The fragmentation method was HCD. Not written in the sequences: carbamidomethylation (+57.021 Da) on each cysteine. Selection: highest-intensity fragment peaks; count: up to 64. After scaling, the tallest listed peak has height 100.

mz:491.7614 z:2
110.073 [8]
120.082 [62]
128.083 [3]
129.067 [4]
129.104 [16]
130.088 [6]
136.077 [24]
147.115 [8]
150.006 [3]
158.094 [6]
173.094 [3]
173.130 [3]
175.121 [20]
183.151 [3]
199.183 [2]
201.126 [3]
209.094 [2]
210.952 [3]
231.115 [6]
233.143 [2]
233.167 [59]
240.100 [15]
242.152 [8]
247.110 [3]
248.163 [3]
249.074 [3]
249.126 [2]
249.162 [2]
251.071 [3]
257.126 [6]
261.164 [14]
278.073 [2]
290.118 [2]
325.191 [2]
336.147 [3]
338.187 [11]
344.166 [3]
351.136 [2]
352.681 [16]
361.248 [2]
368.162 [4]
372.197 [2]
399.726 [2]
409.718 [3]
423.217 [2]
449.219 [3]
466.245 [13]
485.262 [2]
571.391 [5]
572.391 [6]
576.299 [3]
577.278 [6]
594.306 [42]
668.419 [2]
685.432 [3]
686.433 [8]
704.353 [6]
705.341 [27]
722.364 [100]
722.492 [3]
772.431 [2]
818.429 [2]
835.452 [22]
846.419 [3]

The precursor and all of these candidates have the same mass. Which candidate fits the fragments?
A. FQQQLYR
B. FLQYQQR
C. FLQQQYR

Choice C (FLQQQYR). b and y ions matched: 3 for A, 5 for B and 7 for C.

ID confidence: 99%
Marked peaks: Imm-F 120.08 | Imm-Y 136.08 | y1-NH3+ 158.09 | y1+ 175.12 | a2+ 233.17 | internal LQ 242.15 | internal QQ 257.13 | b2+ 261.16 | y2+ 338.19 | b3-NH3+ 372.20 | y6-NH3++ 409.72 | y3-NH3+ 449.22 | y3+ 466.25 | y4-H2O+ 576.30 | y4-NH3+ 577.28 | y4+ 594.31 | y5-NH3+ 705.34 | y5+ 722.36 | y6-NH3+ 818.43 | y6+ 835.45